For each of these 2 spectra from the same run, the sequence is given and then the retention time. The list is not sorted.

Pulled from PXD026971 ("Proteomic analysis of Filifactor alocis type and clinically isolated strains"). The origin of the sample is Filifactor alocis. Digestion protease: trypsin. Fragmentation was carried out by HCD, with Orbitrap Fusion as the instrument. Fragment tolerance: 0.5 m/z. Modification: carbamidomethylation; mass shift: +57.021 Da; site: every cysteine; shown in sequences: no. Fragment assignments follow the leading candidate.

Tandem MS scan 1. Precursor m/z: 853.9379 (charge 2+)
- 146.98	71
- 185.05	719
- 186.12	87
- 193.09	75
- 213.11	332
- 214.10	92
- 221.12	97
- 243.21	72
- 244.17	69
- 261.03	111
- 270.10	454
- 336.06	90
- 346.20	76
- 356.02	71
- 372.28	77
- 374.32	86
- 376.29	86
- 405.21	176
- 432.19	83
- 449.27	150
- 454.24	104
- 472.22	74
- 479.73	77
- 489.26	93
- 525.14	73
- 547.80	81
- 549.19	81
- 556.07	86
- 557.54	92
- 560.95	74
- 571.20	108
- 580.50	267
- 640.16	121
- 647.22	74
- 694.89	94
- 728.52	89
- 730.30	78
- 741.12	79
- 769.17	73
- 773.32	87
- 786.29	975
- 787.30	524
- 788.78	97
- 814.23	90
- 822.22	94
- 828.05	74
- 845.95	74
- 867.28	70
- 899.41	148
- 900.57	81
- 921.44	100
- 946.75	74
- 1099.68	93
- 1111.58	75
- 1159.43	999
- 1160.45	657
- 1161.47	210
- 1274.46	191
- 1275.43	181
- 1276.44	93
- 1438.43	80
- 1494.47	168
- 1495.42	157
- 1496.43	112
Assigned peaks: {"y(1)": 146.98, "y(4)": 432.19, "y(5)": 560.95, "y(7)": 786.29, "y(8)": 899.41, "y(10)": 1159.43, "y(10)²⁺": 580.50, "y(11)": 1274.46, "y(13)": 1494.47, "b(2)": 213.11, "b(3)": 270.10, "b(8)": 921.44, "y(7)-NH3": 769.17, "y(10)-H2O²⁺": 571.20, "a(2)": 185.05, "a(4)": 405.21, "y(7)+i": 787.30, "y(8)+i": 900.57, "y(10)+i": 1160.45, "y(13)+i": 1495.42}
Best hit: VIGYDPYLPQEVADK
Assignment confidence: 99%
Eluted at 73.6 min

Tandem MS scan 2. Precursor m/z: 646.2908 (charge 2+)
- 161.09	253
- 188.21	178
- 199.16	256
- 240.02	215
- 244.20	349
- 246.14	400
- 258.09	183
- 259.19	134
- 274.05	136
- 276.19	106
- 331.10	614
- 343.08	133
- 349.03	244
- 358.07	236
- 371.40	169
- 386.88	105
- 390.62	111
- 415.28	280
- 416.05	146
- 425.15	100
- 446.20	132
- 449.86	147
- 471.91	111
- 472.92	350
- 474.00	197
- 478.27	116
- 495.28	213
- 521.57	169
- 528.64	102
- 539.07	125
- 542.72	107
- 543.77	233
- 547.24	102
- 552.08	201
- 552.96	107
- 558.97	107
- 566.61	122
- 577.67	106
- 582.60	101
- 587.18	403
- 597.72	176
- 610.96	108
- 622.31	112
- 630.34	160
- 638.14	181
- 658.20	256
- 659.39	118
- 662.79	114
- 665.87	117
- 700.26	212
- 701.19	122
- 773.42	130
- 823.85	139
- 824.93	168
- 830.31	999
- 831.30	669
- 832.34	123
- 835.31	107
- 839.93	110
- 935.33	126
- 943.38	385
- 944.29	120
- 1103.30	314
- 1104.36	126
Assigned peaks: {"y(2)": 244.20, "y(3)": 358.07, "y(4)": 495.28, "y(5)": 658.20, "y(6)": 773.42, "y(7)": 830.31, "y(8)": 943.38, "y(9)": 1103.30, "b(3)": 349.03, "b(3)-H2O": 331.10, "a(2)": 161.09, "y(5)+i": 659.39, "y(7)+i": 831.30, "y(8)+i": 944.29, "y(9)+i": 1104.36}
Best hit: STCIGDYHNPK
Assignment confidence: 99%
Eluted at 26.4 min